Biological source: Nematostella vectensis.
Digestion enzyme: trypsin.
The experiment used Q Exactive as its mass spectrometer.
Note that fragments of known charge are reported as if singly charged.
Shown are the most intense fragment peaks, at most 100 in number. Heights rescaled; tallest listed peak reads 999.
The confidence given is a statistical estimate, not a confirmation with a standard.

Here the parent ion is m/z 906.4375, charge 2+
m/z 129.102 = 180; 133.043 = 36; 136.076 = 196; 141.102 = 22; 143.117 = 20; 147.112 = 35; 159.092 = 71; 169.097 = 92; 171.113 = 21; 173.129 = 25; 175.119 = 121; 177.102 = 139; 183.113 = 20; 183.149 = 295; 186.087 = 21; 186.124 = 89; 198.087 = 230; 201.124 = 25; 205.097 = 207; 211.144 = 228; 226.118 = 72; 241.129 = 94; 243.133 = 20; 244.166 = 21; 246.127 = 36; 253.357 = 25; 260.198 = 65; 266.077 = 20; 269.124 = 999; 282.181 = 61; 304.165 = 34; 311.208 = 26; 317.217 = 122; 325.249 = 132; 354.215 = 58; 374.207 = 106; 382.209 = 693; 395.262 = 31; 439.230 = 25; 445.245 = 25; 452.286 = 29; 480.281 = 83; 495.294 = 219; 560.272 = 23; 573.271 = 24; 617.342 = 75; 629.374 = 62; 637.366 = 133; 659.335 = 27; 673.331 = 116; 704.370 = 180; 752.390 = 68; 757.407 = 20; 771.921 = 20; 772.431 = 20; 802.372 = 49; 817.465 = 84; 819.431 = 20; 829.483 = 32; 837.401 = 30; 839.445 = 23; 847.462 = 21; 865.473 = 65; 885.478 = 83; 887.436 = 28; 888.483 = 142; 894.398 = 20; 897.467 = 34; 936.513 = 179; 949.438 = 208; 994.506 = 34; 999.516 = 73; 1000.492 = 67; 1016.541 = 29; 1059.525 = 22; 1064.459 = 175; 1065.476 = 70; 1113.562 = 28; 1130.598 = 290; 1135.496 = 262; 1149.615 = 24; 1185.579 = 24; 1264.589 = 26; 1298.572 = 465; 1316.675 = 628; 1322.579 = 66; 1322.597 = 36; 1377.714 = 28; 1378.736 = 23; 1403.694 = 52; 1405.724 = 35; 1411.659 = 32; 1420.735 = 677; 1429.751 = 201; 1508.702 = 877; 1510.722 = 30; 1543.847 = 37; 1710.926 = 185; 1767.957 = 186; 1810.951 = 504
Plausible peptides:
1. GFVPLYADFESFYTR (confidence 0.99)
Mods: none
Chemical formula: C88H118N18O24
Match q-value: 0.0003
Order taken from the database: G1-F2, S11-F12, Y13-T14
Labelled peaks: 136.076 immonium Y, 175.119 y1, 177.102 a2, 205.097 b2, 304.165 b3, 374.207 int(PLY), 439.230 y3, 445.245 int(PLYA), 560.272 int(PLYAD), 673.331 y5, 802.372 y6, 949.438 y7, 1064.459 y8, 1135.496 y9, 1298.572 y10, 1411.659 y11, 1508.702 y12